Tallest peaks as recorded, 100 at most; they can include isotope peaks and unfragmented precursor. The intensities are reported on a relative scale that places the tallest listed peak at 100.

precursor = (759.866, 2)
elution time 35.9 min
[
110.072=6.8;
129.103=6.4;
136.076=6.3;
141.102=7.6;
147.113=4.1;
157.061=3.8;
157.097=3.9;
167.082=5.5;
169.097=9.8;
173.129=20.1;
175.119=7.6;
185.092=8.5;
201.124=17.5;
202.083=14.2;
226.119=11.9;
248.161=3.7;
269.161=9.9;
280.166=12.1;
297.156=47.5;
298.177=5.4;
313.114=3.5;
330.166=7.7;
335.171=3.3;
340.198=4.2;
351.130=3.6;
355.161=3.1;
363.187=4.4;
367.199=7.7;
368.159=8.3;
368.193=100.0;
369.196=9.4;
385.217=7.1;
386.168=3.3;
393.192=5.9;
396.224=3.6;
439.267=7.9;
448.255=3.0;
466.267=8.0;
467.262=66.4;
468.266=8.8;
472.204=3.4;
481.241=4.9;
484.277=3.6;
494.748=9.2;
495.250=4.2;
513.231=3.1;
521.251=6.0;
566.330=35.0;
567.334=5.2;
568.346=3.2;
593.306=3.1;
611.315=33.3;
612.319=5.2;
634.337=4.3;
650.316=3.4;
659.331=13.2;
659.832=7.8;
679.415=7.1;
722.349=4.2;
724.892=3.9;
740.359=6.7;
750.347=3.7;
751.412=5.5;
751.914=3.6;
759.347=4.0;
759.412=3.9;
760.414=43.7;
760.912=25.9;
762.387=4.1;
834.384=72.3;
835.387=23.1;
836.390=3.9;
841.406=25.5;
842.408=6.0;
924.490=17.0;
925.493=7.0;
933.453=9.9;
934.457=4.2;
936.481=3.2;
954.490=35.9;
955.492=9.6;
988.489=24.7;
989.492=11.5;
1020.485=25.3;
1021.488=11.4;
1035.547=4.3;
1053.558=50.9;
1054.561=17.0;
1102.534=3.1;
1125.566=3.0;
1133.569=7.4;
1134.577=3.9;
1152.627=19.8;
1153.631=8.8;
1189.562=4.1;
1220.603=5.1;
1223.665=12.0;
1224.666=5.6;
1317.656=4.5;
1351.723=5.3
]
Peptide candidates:
1. SNPSLSVPSSAESEK [very high]
PTMs: none
Molecular formula: C62H103N17O27
Theoretical neutral mass: 1517.7209 Da
Matched intensity: 20%
Stretches of unproven order: S1-N2, P8-E12, S13-E14
Peak labels: 129.103 y1-H2O+ | 147.113 y1+ | 202.083 b2+ | 363.187 y3+ | 368.159 b4-H2O+ | 386.168 b4+ | 481.241 b5-H2O+ | 659.331 y13++ | 659.832 y13++ 13C | 834.384 y8+ | 835.387 y8+ 13C | 836.390 y8+ 13C2 | 933.453 y9+ | 934.457 y9+ 13C | 1020.485 y10+ | 1021.488 y10+ 13C | 1133.569 y11+ | 1134.577 y11+ 13C | 1220.603 y12+ | 1317.656 y13+

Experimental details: Sample species: Homo sapiens. Ion dissociation was performed by HCD.